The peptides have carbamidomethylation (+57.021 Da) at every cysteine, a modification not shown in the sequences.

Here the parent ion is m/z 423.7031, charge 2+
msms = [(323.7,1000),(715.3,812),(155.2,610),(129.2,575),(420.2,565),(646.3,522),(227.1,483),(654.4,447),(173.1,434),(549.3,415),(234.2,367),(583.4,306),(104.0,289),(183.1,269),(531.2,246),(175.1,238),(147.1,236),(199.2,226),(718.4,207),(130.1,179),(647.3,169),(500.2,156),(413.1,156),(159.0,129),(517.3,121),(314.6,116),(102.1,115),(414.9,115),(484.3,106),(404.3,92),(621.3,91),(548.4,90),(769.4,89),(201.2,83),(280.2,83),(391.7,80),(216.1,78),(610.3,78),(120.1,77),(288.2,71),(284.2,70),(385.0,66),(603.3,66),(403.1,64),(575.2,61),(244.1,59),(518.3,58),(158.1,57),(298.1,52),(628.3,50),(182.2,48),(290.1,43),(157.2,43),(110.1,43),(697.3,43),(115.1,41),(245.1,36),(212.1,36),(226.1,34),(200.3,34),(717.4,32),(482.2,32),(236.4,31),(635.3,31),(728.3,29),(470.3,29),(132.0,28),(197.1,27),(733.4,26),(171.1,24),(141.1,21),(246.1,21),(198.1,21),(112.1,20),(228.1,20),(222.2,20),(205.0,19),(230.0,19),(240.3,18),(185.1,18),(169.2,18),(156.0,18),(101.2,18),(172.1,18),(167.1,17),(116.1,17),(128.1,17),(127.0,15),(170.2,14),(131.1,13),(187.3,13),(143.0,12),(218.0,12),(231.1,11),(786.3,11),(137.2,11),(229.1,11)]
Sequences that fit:
  EAPEWSK: 99%
Elemental formula: C38H55N9O13; Calculated mass: 845.3919 Da; Precursor error: -0.3 ppm; Explained intensity: 45%; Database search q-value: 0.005
Peaks accounted for: y5++ 323.7, y1-H2O+ 129.2, y3+ 420.2, y5+ 646.3, a2+ 173.1, y4+ 549.3, y2+ 234.2, b2-H2O+ 183.1, y4-H2O+ 531.2, y1+ 147.1, y5+ M+1 647.3, imm W 159.0, a1+ 102.1, precursor-H2O++ 414.9, b2+ 201.2, b3-H2O+ 280.2, y2-H2O+ 216.1, b3+ 298.1, y5-H2O+ 628.3, y6+ 717.4

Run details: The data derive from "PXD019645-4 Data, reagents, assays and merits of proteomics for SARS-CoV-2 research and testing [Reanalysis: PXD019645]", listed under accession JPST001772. Proteolytic enzyme: trypsin. Acquisition was done on Orbitrap Fusion Lumos. Fragment masses are of low resolution, good to about 0.5 m/z.